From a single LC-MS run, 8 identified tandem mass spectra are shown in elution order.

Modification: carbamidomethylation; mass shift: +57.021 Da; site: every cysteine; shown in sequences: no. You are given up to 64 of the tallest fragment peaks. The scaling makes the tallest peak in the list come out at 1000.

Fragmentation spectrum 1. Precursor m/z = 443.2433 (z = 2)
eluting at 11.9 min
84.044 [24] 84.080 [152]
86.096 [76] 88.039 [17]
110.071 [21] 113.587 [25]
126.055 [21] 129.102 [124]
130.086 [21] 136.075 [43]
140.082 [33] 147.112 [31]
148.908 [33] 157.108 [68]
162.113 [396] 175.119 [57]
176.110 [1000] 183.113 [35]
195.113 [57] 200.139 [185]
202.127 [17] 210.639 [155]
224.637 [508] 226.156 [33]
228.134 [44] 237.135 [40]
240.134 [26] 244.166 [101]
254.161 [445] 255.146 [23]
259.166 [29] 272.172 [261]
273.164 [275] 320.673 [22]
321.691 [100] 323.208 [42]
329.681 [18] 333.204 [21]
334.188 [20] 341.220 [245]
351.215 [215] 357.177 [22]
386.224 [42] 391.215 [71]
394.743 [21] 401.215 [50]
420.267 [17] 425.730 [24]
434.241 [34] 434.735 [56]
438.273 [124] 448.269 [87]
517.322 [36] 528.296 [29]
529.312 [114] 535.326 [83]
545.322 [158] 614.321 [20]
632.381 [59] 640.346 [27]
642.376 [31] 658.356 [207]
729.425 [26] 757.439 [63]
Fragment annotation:
272.172 → y2+
658.356 → y5+
200.139 → a2+
84.080 → immonium K-NH3
529.312 → y4+
86.096 → immonium L/I
157.108 → y1-H2O+
175.119 → y1+
434.735 → precursor-NH3++
401.215 → y3+
228.134 → b2+
386.224 → y6++
434.241 → precursor-H2O++
640.346 → y5-H2O+
84.044 → immonium E-H2O
255.146 → y2-NH3+
320.673 → y5-H2O++
357.177 → b3+
614.321 → b5+
329.681 → y5++
Sequence: NLEKEPR - firm, 99%
Apparently also in the isolation window: RPPPPPPK, charge 2, m/z 443.27; its peaks: y1+ 147.112, y2+ 244.166, b2+ 254.161, y3+ 341.220, b3+ 351.215, y4+ 438.273, b4+ 448.269, y5+ 535.326, b5+ 545.322, y6+ 632.381, b6+ 642.376

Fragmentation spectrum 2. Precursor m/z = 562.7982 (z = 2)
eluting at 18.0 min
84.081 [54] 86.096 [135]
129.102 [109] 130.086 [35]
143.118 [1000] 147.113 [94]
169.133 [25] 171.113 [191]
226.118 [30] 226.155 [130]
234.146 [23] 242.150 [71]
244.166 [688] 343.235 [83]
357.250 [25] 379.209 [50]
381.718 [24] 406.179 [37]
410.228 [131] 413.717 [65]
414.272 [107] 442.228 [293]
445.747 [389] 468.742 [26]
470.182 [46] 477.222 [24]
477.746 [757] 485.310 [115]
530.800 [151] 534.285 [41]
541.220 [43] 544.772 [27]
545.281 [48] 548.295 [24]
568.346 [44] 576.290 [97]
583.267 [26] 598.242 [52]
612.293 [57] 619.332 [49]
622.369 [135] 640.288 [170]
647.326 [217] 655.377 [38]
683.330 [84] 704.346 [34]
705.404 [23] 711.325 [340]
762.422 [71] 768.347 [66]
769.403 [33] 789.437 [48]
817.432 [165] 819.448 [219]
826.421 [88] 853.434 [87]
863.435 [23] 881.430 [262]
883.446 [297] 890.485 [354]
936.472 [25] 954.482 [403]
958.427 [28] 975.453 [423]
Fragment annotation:
143.118 → a2+
477.746 → y10++
244.166 → y2+
954.482 → y10+
445.747 → y10-CH4SO++
890.485 → y10-CH4SO+
711.325 → b8+
883.446 → y9+
442.228 → y9++
881.430 → b10+
819.448 → y9-CH4SO+
647.326 → b8-CH4SO+
171.113 → b2+
640.288 → b7+
817.432 → b10-CH4SO+
530.800 → precursor-CH4SO++
622.369 → y6+
86.096 → immonium L/I
410.228 → y9-CH4SO++
226.155 → y2-H2O+
485.310 → y5+
129.102 → y1-H2O+
414.272 → y4+
576.290 → b7-CH4SO+
147.113 → y1+
826.421 → y8+
853.434 → a10+
683.330 → a8+
242.150 → b3+
762.422 → y8-CH4SO+
768.347 → b9+
413.717 → y8++
612.293 → a7+
84.081 → immonium K-NH3
379.209 → int(HAGL)
534.285 → y11++
130.086 → y1-NH3+
704.346 → b9-CH4SO+
769.403 → y7+
357.250 → y3+
381.718 → y8-CH4SO++
705.404 → y7-CH4SO+
Sequence: GIAGGM[Oxidation]HAGLPK - firm, 99%

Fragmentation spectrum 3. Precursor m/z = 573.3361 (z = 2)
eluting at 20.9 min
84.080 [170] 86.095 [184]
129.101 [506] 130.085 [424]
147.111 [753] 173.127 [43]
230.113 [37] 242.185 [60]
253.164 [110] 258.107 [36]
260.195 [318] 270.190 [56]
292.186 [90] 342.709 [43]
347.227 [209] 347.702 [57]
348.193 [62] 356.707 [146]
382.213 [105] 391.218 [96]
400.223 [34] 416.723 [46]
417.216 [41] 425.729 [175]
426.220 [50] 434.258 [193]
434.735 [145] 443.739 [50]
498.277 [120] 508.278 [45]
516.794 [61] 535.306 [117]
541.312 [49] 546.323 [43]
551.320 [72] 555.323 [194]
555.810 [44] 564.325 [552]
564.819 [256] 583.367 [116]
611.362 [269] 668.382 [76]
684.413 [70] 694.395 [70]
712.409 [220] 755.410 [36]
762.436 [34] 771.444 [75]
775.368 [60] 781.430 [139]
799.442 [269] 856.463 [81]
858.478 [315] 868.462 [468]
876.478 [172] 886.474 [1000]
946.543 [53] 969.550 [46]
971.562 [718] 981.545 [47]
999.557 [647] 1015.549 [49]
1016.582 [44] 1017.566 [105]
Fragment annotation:
886.474 → b8+
147.111 → y1+
971.562 → a9+
999.557 → b9+
564.325 → precursor-H2O++
129.101 → y1-H2O+
868.462 → b8-H2O+
130.085 → y1-NH3+
260.195 → y2+
858.478 → y8-H2O+
611.362 → b5+
799.442 → b7+
564.819 → precursor-NH3++
712.409 → b6+
347.227 → y3+
434.258 → y4+
86.095 → immonium L/I
876.478 → y8+
84.080 → immonium K-NH3
356.707 → b6++
434.735 → b8-H2O++
781.430 → b7-H2O+
498.277 → b4+
535.306 → y5+
583.367 → a5+
253.164 → b2-NH3+
391.218 → b7-H2O++
771.444 → a7+
684.413 → a6+
694.395 → b6-H2O+
348.193 → b6-NH3++
516.794 → y9++
242.185 → y2-H2O+
347.702 → b6-H2O++
270.190 → b2+
443.739 → b8++
1015.549 → y9-NH3+
981.545 → b9-H2O+
508.278 → y9-NH3++
762.436 → y7+
400.223 → b7++
Sequence: IRNNLTSSLK - firm, 99%

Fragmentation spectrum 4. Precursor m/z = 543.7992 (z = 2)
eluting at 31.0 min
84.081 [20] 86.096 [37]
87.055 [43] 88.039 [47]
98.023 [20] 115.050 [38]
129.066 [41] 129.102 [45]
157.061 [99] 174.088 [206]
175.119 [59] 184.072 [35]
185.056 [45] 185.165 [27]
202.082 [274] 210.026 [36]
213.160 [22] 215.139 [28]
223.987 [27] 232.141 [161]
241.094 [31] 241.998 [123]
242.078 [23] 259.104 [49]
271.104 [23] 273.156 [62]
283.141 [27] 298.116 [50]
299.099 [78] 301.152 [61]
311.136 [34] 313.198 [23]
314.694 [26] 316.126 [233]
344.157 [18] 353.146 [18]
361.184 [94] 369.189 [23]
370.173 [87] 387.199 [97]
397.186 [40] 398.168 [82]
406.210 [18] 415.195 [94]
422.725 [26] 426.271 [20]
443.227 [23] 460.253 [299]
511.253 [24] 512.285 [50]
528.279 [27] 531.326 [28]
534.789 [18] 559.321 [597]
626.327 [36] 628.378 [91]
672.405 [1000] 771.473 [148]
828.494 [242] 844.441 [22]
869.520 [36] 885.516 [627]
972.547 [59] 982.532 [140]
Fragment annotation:
672.405 → y6+
885.516 → y9+
559.321 → y5+
460.253 → y4+
202.082 → b2+
828.494 → y8+
316.126 → b4+
174.088 → a2+
232.141 → y2+
771.473 → y7+
387.199 → a5+
415.195 → b5+
361.184 → y3+
398.168 → b5-NH3+
299.099 → b4-NH3+
301.152 → int(SGGV)
175.119 → y1+
972.547 → y10+
298.116 → b4-H2O+
259.104 → b3+
185.056 → b2-NH3+
87.055 → a1+
397.186 → b5-H2O+
115.050 → int(GG)
86.096 → immonium L/I
184.072 → b2-H2O+
241.094 → b3-H2O+
185.165 → int(VI-CO)
528.279 → b6+
511.253 → b6-NH3+
242.078 → b3-NH3+
443.227 → y4-NH3+
213.160 → int(VI)
344.157 → y3-NH3+
534.789 → precursor-H2O++
Sequence: NSGGVIVVEGR - firm, 99%

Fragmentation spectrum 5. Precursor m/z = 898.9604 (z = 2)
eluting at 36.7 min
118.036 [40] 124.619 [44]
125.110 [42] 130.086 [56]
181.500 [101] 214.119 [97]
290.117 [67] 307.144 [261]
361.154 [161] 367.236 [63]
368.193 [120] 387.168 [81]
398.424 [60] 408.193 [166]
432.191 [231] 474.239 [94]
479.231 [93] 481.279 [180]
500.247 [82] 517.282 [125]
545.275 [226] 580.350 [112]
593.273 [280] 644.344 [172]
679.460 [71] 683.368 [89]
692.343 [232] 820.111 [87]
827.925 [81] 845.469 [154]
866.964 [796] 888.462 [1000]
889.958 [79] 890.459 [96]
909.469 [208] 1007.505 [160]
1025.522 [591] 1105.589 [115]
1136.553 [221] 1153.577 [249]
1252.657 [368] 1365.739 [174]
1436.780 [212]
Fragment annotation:
888.462 → y8+
866.964 → precursor-CH4SO++
1025.522 → y9+
1252.657 → y11+
593.273 → y5+
307.144 → y2+
1153.577 → y10+
692.343 → y6+
432.191 → b5+
545.275 → b6+
1136.553 → y10-NH3+
1436.780 → y13+
909.469 → b9+
481.279 → b6-CH4SO+
1365.739 → y12+
644.344 → b7+
408.193 → y3+
361.154 → b4+
1007.505 → y9-H2O+
845.469 → b9-CH4SO+
517.282 → a6+
368.193 → b5-CH4SO+
1105.589 → b11+
580.350 → b7-CH4SO+
214.119 → b3+
890.459 → precursor-NH3++
479.231 → y4+
683.368 → y12++
827.925 → y15++
889.958 → precursor-H2O++
290.117 → y2-NH3+
130.086 → y1-NH3+
Sequence: AAAM[Oxidation]ALVQHPVVNATCK - firm, 99%

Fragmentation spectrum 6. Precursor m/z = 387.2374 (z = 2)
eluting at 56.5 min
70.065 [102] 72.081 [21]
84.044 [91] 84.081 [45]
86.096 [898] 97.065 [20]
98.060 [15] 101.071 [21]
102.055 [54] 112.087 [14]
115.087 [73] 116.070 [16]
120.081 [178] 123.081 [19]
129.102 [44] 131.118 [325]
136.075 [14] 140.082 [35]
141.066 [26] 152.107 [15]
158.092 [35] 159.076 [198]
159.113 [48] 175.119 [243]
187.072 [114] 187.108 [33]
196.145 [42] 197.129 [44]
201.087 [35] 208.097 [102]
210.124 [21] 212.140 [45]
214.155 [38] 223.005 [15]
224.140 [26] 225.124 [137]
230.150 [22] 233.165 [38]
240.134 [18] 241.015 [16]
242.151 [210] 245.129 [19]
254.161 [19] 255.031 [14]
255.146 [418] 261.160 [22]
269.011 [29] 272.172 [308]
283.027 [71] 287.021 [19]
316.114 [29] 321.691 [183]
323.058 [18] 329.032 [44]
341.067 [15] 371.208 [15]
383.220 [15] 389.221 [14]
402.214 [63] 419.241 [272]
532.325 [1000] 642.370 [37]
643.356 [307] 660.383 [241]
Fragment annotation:
532.325 → y4+
86.096 → immonium L/I
643.356 → y6-NH3+
419.241 → y3+
175.119 → y1+
660.383 → y6+
242.151 → b3+
402.214 → y3-NH3+
214.155 → a3+
158.092 → y1-NH3+
224.140 → b3-H2O+
245.129 → int(LM)
112.087 → immonium R-NH3
Sequence: IGALMLR - good, 90%

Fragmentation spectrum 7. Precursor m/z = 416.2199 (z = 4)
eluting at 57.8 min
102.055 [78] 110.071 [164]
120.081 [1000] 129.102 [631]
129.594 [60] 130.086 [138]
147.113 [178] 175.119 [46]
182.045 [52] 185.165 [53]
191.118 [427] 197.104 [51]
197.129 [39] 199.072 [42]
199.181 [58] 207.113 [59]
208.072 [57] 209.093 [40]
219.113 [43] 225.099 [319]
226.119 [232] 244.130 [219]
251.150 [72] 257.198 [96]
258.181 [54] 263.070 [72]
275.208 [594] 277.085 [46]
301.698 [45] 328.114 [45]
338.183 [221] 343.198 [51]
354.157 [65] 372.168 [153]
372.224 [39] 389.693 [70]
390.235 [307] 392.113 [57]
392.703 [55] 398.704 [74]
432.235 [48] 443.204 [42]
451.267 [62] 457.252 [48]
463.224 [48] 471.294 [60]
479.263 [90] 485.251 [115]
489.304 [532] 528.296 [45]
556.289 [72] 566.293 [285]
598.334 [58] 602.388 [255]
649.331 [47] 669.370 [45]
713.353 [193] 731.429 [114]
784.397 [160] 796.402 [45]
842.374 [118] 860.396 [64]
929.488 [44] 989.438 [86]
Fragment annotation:
120.081 → immonium F
129.102 → y1-H2O+
275.208 → y2+
489.304 → y4+
191.118 → a2+
225.099 → int(SH)
390.235 → y3+
602.388 → y5+
338.183 → int(SHL)
244.130 → int(DK)
147.113 → y1+
110.071 → immonium H
784.397 → b7+
372.168 → int(FSH)
130.086 → y1-NH3+
485.251 → int(FSHL)
731.429 → y6+
257.198 → y2-H2O+
479.263 → int(HLLD)
102.055 → immonium E
251.150 → int(HL)
263.070 → int(DM[Oxidation])
556.289 → b5+
354.157 → int(FSH-H2O)
451.267 → int(SHLL)
129.594 → y2-NH3++
471.294 → y4-H2O+
392.113 → int(DM[Oxidation]E)
392.703 → b7++
258.181 → y2-NH3+
343.198 → int(VDK)
197.104 → int(SH-CO)
277.085 → int(M[Oxidation]E)
301.698 → y5++
669.370 → b6+
528.296 → a5+
219.113 → b2+
443.204 → b4+
372.224 → y3-H2O+
Sequence: AFSHLLDM[Oxidation]ELVDKK - firm, 99%

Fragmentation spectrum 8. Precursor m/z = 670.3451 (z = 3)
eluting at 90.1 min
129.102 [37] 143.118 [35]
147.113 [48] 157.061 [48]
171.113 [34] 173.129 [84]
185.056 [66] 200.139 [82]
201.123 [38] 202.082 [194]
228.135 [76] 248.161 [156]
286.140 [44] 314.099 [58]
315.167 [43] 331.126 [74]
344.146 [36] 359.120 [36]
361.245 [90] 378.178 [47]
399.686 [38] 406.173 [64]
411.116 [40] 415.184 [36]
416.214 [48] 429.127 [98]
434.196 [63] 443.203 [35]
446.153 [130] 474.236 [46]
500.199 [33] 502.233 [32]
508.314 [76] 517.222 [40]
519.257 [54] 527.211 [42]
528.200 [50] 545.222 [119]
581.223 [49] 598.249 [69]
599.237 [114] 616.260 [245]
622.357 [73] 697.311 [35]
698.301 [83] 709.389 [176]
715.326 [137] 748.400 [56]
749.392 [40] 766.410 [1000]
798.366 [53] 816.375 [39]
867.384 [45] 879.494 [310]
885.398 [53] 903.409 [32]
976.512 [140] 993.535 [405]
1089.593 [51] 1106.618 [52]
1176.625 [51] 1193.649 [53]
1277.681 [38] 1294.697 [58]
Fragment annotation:
766.410 → y7+
993.535 → y9+
879.494 → y8+
616.260 → b6+
202.082 → b2+
709.389 → y6+
248.161 → y2+
976.512 → y9-NH3+
715.326 → b7+
446.153 → b4+
545.222 → b5+
599.237 → b6-NH3+
429.127 → b4-NH3+
361.245 → y3+
173.129 → int(VT-CO)
698.301 → b7-NH3+
200.139 → int(LN-CO)
508.314 → y4+
228.135 → int(LN)
331.126 → b3+
622.357 → y5+
598.249 → b6-H2O+
185.056 → b2-NH3+
406.173 → int(GSNF)
314.099 → b3-NH3+
1294.697 → y12+
748.400 → y7-H2O+
885.398 → b9-H2O+
798.366 → b8-H2O+
1193.649 → y11+
1106.618 → y10+
1089.593 → y10-NH3+
1176.625 → y11-NH3+
528.200 → b5-NH3+
416.214 → int(TSLN)
147.113 → y1+
286.140 → int(DVA)
315.167 → int(SLN)
527.211 → b5-H2O+
517.222 → a5+
816.375 → b8+
201.123 → int(VT)
1277.681 → y12-NH3+
129.102 → y1-H2O+
344.146 → int(EDV)
359.120 → int(NED)
415.184 → int(EDVA)
697.311 → b7-H2O+
143.118 → int(VA-CO)
171.113 → int(VA)
903.409 → b9+
Sequence: SNEDVAVTSLNLGSNFLTK - firm, 99%

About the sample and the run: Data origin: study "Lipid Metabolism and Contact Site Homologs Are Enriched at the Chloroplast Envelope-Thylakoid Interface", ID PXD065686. The sample derives from Lathyrus oleraceus. Sample conditions: material: chloroplast membrane fraction; extract: sucrose gradient membrane fraction, in-gel tryptic digest. Digestion was done with trypsin. Note that the instrument was Orbitrap Eclipse.